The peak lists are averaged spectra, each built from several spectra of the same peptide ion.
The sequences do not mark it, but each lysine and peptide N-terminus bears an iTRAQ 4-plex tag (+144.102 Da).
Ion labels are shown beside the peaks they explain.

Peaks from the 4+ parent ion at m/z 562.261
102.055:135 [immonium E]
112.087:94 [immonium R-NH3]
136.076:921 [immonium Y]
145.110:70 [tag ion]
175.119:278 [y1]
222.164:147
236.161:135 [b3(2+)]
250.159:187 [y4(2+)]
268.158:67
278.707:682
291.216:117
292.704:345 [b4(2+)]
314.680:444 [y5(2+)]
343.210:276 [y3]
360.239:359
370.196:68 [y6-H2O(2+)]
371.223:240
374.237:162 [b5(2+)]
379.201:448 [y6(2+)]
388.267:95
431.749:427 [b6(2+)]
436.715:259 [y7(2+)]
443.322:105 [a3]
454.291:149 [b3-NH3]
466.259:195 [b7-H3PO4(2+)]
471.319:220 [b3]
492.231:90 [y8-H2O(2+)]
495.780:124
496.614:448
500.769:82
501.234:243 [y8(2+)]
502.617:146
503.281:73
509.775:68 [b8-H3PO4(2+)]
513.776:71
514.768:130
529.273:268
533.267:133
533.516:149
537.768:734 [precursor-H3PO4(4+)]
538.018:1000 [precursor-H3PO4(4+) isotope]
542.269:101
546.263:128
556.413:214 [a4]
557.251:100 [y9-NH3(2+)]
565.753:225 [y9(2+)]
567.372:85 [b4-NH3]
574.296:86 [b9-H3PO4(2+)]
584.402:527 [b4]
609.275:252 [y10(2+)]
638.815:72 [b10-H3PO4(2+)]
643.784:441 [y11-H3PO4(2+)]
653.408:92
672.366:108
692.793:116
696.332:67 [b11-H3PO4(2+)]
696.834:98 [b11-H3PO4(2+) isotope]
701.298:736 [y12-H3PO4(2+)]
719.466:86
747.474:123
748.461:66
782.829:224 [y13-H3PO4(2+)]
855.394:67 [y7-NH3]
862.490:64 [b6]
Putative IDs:
1. RGLLYDS(ph)SEEDEERPAR | 0.90
2. RGLLYDSS(ph)EEDEERPAR | 0.10
Localization is not certain.
Mods: phosphorylation on S7 | Theoretical neutral mass: 2245.0134 Da | Explained intensity: 71% | Cleavages seen: 13 of 16 | Protein: DNA replication licensing factor MCM2 (Mcm2, P97310) | Protein's organism: Mus musculus | Residues whose order the peaks leave open: R1-L3, P15-A16

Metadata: Species sampled: Mus musculus. Fragmentation mode: HCD.